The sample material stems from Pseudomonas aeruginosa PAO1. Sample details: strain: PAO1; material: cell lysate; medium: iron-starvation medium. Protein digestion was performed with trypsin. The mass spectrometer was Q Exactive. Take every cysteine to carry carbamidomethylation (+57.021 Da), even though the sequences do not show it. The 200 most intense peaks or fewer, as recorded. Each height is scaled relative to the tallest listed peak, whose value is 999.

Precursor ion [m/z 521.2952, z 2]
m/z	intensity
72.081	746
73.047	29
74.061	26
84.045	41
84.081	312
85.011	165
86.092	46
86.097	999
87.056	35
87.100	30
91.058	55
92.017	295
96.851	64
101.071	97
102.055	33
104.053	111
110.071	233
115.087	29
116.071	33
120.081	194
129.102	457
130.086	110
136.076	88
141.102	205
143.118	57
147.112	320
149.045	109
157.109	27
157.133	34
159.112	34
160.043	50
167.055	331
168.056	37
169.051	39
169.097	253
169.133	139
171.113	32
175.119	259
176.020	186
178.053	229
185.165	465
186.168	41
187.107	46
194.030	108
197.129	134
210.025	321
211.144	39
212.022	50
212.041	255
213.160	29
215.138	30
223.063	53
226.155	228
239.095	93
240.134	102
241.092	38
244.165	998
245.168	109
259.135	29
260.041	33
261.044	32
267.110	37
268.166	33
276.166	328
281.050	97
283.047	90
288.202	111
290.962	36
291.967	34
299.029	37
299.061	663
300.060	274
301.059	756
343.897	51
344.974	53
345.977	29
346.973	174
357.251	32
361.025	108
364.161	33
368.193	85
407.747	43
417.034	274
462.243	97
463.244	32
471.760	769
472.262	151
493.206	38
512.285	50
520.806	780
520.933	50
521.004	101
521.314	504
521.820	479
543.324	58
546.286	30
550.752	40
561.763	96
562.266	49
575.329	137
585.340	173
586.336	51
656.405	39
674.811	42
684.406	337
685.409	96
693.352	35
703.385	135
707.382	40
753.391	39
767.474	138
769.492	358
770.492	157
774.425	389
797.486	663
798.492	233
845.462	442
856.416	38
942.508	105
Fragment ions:
- 175.119: y1
- 276.166: y2
- 462.243: y3
- 575.329: y4
- 703.385: y5
- 774.425: y6
- 845.462: y7
- 942.508: y8
- 471.760: y8^2
- 197.129: b2
- 268.166: b3
- 157.109: y1-18
- 259.135: y2-17
- 169.133: a2
- 512.285: precursor-18^2
- 240.134: internal PAA
- 368.193: internal PAAQ
- 72.081: imm. V
- 74.061: imm. T
- 84.045: imm. Q-17
- 86.097: imm. L/I
- 101.071: imm. Q
- 87.100: imm. L/I iso1
- 463.244: y3 iso1
- 472.262: y8^2 iso1
Assignment: VPAAQLWTR
Certainty: firm, 99%
Alternative assignments: none
Molecular formula: C48H76N14O12
Calculated mass: 1040.5767 Da
Error: -0.8 ppm
Share of listed intensity explained: 27%
Neutral mass: 1040.576 Da
Residues whose order the peaks leave open: none